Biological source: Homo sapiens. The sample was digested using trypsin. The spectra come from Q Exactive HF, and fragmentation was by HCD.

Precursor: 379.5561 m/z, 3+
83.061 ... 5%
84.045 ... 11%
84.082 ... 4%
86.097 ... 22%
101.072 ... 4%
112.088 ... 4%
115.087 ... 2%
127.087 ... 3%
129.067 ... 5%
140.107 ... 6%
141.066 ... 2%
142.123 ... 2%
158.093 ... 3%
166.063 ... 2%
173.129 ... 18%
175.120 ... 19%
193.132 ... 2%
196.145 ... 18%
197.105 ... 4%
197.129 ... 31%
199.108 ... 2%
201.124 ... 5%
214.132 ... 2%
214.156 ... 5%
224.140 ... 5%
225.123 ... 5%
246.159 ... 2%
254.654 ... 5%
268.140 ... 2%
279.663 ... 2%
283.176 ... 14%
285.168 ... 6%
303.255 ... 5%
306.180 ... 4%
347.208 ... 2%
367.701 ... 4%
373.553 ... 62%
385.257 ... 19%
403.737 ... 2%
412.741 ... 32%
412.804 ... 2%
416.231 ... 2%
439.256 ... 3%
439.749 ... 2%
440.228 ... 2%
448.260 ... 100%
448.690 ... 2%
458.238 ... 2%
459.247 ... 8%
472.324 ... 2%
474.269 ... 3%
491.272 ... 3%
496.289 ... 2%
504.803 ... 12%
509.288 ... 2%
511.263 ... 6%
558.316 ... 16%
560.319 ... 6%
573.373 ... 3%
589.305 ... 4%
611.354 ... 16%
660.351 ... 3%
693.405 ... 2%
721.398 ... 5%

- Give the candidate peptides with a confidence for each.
  * QLAGRPEPLR 99%

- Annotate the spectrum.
  175.120 y(1), 385.257 y(3), 193.132 y(3)²⁺, 611.354 y(5), 306.180 y(5)²⁺, 412.741 y(7)²⁺, 448.260 y(8)²⁺, 504.803 y(9)²⁺, 158.093 y(1)-NH3, 496.289 y(4)-H2O, 403.737 y(7)-H2O²⁺, 439.256 y(8)-H2O²⁺, 439.749 y(8)-NH3²⁺, 224.140 b(2)-H2O, 225.123 b(2)-NH3, 509.288 b(5)-NH3, 254.654 b(5)-H2O²⁺, 367.701 b(7)-H2O²⁺, 416.231 b(8)-H2O²⁺, 101.072 a(1), 214.156 a(2), 373.553 prec-H2O³⁺, 129.067 int(AG), 214.132 int(GR), 285.168 int(AGR), 440.228 int(GRPE), 84.045 immonium E-H2O, 86.097 immonium L/I, 112.088 immonium R-NH3

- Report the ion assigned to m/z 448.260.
  m/z 448.260 is due to y(8)²⁺, that is, the last 8 residues (AGRPEPLR), charge 2+.

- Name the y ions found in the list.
  y1, y3, y5, y7, y8 and y9.

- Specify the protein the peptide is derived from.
  Protein tweety homolog 3 (TTYH3, Q9C0H2), residues 157 to 166.

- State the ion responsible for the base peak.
  You are looking at y(8)²⁺ at m/z 448.260, which corresponds to the last 8 residues (AGRPEPLR), charge 2+.